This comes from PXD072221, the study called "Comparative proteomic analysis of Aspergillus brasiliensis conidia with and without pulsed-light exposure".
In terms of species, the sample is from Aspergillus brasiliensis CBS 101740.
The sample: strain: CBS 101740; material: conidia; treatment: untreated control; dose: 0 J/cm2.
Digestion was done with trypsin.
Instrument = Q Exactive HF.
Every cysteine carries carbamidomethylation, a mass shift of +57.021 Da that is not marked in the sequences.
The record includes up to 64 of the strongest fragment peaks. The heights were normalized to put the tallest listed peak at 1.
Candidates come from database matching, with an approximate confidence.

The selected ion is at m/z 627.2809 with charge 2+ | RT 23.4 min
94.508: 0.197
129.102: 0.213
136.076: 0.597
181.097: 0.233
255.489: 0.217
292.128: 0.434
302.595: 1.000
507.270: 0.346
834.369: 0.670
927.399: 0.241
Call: YQQPDDGFQR
Certainty: strong, 90%
Mass error: -0.0 ppm
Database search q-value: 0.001
Protein's organism: Aspergillus brasiliensis
Residues whose order the peaks leave open: Y1-Q2, P4-D6, G7-R10
Fragment annotation: [(136.076, "Imm-Y"), (292.128, "b2"), (507.270, "y4"), (834.369, "y7")]